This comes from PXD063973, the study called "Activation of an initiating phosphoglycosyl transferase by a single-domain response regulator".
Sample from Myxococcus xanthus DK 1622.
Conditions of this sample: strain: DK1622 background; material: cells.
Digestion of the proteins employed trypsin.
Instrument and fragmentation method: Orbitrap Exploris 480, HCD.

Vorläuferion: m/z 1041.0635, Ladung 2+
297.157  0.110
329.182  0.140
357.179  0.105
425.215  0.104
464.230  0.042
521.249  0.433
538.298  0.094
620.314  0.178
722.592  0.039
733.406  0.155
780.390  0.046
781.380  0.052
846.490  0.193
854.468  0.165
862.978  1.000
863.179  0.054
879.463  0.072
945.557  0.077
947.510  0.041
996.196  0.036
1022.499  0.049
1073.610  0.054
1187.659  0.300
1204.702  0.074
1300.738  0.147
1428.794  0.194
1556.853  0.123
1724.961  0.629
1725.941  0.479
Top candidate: DAGIPAQQINQVLLVGGMTR (confidence 0.99)
Modified residues: none
Chemical formula: C89H153N27O28S
Error: +1.2 ppm
Matched intensity: 83%
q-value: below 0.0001
Protein's organism: Myxococcus xanthus
Order taken from the database: D1-I4, P5-A6, G17-R20
Peak labels:
mz,ion
862.978,y16(2+)
1724.961,y16
521.249,y5
1187.659,y11
1428.794,y13
846.490,y8
620.314,y6
854.468,y16-NH3(2+)
733.406,y7
1300.738,y12
329.182,a4
1556.853,y14
297.157,int(PAQ)
357.179,b4
425.215,int(PAQQ)
538.298,int(PAQQI)
945.557,y9
1073.610,y10
781.380,b8
464.230,y4